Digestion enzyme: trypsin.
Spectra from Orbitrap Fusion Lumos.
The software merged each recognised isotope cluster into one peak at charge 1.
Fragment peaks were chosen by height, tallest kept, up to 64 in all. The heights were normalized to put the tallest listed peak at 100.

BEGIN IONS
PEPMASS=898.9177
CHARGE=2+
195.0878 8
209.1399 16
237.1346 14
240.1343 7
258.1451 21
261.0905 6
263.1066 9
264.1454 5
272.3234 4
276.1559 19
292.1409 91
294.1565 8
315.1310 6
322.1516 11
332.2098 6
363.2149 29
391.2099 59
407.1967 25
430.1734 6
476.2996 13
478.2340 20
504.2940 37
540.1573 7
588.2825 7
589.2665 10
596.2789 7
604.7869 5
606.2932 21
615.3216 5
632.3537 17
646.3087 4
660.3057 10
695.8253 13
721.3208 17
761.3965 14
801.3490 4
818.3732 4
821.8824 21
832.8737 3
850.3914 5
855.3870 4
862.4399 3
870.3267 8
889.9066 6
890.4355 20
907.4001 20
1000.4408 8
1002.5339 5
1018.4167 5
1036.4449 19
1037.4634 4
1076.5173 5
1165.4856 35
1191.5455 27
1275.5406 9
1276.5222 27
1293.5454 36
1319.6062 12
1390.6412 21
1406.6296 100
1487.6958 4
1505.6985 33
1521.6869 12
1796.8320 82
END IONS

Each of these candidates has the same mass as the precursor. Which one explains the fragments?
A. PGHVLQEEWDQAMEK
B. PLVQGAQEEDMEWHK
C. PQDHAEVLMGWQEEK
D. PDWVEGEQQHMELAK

A, which is PGHVLQEEWDQAMEK. Matched b and y ion counts: 27 for A, 1 for B, 7 for C and 1 for D.

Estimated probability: 99%
Fragment ions:
- y2, 276.1559
- y3, 407.1967
- y4, 478.2340
- y5, 606.2932
- y6, 721.3208
- y7, 907.4001
- y8, 1036.4449
- y9, 1165.4856
- y10, 1293.5454
- y11, 1406.6296
- y12, 1505.6985
- y13²⁺, 821.8824
- y14²⁺, 850.3914
- b3, 292.1409
- b4, 391.2099
- b5, 504.2940
- b6, 632.3537
- b7, 761.3965
- b8, 890.4355
- b9, 1076.5173
- b10, 1191.5455
- b10²⁺, 596.2789
- b11, 1319.6062
- b11²⁺, 660.3057
- b12, 1390.6412
- b12²⁺, 695.8253
- b13, 1521.6869
- y2-H2O, 258.1451
- y5-H2O, 588.2825
- y5-NH3, 589.2665
- y10-H2O, 1275.5406
- y10-NH3, 1276.5222
- y12-H2O, 1487.6958
- b6-NH3, 615.3216
- a3, 264.1454
- a4, 363.2149
- a5, 476.2996
- a8, 862.4399
- precursor-H2O²⁺, 889.9066
- precursor, 1796.8320
- internal GH, 195.0878
- internal HV-CO, 209.1399
- internal HV, 237.1346
- internal ME, 261.0905
- internal GHV, 294.1565
- internal DQA, 315.1310
- internal WDQ, 430.1734